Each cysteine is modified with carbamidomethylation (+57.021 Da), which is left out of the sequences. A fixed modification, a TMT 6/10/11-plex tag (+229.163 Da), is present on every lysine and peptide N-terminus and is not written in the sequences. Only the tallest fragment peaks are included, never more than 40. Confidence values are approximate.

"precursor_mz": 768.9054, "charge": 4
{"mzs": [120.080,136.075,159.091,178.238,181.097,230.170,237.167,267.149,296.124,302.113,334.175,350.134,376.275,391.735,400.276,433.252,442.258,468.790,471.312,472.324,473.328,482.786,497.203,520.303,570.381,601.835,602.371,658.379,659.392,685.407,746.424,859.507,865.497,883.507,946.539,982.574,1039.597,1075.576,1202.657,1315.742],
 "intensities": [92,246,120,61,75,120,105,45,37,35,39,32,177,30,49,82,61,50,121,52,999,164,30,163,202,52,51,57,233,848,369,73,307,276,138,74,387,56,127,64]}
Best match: GIAVDPTVGYLFFSDWESLSGEPK
Confidence: 0.99
Modified residues: only the fixed ones
Chemical formula: C138[13C]8H216N28[15N]2O42
Monoisotopic mass: 3071.5897 Da
Precursor mass error: +0.9 ppm
Backbone bonds with an ion: 17 of 23
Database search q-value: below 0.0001
Protein match: EGF-like domain-containing protein (LRP2, A0ABI8A380)
Position in protein: 512-535
Species: Felis catus
Observed mass: 3071.592 Da
Stretches of unproven order: G1-I2, P6-T7, F12-W16
Interpreted peaks: Imm-F 120.08; Imm-Y 136.08; Imm-W 159.09; cleaved tag 230.17; y2 2+ 237.17; DW internal 302.11; GYL internal 334.18; FSD internal 350.13; y1 376.28; b2 400.28; b3 471.31; y2 473.33; FFSD internal 497.20; b4 570.38; y3 602.37; y4 659.39; b5 685.41; y5 746.42; y6 859.51; b7-H2O 865.50; b7 883.51; y7 946.54; b8 982.57; b9 1039.60; y8 1075.58; b10 1202.66; b11 1315.74

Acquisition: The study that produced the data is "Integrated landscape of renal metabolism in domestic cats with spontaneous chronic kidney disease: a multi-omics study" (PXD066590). Species of origin: Felis catus. Experimental condition: material: kidney medulla. Protein cleavage by trypsin. The measurements were made on Orbitrap Fusion Lumos.